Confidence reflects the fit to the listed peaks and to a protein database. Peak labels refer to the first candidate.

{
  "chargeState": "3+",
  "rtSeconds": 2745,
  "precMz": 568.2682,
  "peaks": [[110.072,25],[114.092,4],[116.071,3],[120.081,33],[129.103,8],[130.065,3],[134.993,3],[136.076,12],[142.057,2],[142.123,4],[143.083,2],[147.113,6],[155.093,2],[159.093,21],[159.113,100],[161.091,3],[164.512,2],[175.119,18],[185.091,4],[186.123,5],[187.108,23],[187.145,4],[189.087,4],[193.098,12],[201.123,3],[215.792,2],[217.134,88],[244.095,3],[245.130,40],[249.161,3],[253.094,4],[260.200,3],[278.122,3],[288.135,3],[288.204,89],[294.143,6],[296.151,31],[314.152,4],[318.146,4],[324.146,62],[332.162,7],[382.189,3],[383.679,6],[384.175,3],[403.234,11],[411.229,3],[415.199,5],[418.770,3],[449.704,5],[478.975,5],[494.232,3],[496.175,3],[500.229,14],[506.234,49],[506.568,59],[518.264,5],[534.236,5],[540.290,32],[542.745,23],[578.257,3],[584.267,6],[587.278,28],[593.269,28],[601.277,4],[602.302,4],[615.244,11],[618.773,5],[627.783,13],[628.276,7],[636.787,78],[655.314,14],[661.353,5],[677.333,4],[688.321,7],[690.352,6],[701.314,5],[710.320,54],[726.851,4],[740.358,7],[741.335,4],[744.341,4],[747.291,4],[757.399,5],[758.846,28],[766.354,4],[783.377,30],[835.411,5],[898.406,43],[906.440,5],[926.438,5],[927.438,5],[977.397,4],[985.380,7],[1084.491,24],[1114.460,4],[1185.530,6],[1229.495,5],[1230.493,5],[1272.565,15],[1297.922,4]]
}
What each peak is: 175.12: y1+ +R; 288.20: y2+ +L; 403.23: y3+ +D; 540.29: y4+ +H; 655.31: y5+ +D; 783.38: y6+ +Q; 898.41: y7+ +D; 449.70: y7++; 1084.49: y8+ +W; 542.75: y8++; 1185.53: y9+ +T; 593.27: y9++; 1272.57: y10+ +S; 636.79: y10++; 710.32: y11++ +F; 758.85: y12++ +P; 506.23: y12+++; 187.11: b2+ +SV; 518.26: b5+ +PFS; 766.35: y6-NH3+; 383.68: y6-NH3++; 534.24: y8-NH3++; 584.27: y9-H2O++; 627.78: y10-H2O++; 628.28: y10-NH3++; 701.31: y11-H2O++; 159.11: a2+; 161.09: int. ST-CO; 189.09: int. ST; 217.13: int. PF-CO; 244.10: int. DQ; 245.13: int. PF; 253.09: int. DH; 288.14: int. TW; 314.15: int. PFS-H2O; 332.16: int. PFS; 110.07: immonium H; 120.08: immonium F; 159.09: immonium W; 506.57: y12+++ isotope
Sequences that fit: {"SVPFSTWDQDHDLR": 0.99}
Modified residues: none
Calculated mass: 1701.7747 Da
Explained intensity: 72%
Bond coverage: 12 of 13
Protein match: Angiopoietin-related protein 4 (ANGPTL4, Q9BY76)
Protein positions: 323-336
Species: Homo sapiens

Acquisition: The sample comes from Homo sapiens. Peptide fragmentation: HCD.